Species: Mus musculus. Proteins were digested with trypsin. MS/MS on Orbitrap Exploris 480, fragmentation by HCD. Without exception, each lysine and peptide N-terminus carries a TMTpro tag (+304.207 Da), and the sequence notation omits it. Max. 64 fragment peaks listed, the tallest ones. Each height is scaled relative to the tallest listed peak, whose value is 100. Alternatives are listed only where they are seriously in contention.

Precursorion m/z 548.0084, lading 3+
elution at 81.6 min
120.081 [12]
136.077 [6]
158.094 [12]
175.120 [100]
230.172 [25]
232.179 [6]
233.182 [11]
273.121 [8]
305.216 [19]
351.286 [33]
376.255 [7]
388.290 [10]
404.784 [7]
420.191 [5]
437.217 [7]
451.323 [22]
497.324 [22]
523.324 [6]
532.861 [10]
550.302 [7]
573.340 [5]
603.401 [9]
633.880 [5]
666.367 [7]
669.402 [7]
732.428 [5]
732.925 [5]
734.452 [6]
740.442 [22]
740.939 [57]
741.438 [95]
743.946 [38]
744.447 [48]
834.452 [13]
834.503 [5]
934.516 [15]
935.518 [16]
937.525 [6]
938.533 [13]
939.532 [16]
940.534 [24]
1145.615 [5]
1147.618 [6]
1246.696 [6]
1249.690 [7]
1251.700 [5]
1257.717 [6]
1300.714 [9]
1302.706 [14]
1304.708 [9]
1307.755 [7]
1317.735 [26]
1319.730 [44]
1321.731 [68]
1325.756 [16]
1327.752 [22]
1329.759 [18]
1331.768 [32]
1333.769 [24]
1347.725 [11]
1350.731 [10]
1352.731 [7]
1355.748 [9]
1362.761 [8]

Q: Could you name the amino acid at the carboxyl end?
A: R, arginine.

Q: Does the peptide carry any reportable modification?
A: No, none.

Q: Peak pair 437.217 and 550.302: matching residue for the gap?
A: Here the gap is 113.085, a match for leucine or isoleucine (L/I) with its residue mass of 113.084.

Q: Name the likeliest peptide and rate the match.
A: AKGQVLFDR - very high

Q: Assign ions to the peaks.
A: 175.120 y1, 437.217 y3, 550.302 y4, 834.452 y7, 633.880 y8(2+), 376.255 b1, 404.784 b2(2+), 497.324 b4(2+), 603.401 b6(2+), 734.452 b8(2+), 158.094 y1-NH3, 273.121 y2-NH3, 420.191 y3-NH3, 120.081 Imm-F, 305.216 intact tag

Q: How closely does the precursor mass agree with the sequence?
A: The calculated value is m/z 548.0026, and the resulting error is +10.6 ppm.